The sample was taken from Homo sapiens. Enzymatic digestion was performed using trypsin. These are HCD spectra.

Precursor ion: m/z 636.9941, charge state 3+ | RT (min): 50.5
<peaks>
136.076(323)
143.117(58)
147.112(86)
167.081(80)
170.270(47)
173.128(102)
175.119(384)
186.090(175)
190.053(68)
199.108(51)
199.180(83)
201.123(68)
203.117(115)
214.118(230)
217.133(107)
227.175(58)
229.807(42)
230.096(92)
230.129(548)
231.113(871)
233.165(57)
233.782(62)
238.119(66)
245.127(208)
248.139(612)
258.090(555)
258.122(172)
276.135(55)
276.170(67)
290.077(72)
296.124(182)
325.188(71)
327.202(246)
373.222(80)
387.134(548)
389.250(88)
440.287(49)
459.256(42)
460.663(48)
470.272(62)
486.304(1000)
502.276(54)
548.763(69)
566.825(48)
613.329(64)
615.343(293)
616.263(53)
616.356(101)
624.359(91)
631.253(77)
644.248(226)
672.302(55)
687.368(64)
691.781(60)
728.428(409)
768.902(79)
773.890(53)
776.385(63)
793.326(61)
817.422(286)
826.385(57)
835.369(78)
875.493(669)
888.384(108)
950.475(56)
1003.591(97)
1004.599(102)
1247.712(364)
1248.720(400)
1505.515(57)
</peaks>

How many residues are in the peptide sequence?
Number of residues: 15.

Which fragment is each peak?
175.119 -> y1 +R, 389.250 -> y3 +TL, 486.304 -> y4 +P, 615.343 -> y5 +E, 728.428 -> y6 +L, 875.493 -> y7 +F, 1003.591 -> y8 +K, 1247.712 -> y10 +PF, 624.359 -> y10^2+, 768.902 -> y12^2+ +C(cam)E, 817.422 -> y13^2+ +P, 276.135 -> b2 +QF, 566.825 -> y9-18^2+, 258.122 -> b2-18, 644.248 -> b5-18, 248.139 -> a2, 199.108 -> int. PT, 217.133 -> int. FP-28, 230.096 -> int. PC(cam)-28, 245.127 -> int. FP, 258.090 -> int. PC(cam), 276.170 -> int. FK, 373.222 -> int. PFK, 387.134 -> int. PC(cam)E, 631.253 -> int. PC(cam)EPF, 1004.599 -> y8 M+1, 1248.720 -> y10 M+1

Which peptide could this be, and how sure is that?
QFPC(cam)EPFKFLEPTLR
Match confidence: 0.99

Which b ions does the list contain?
b2.

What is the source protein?
Aspartate--tRNA ligase, cytoplasmic (DARS1, P14868), residues 331 to 345.

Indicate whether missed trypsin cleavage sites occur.
The peptide has 1, after K8.

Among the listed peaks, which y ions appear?
y1, y3, y4, y5, y6, y7, y8, y10, y12 and y13.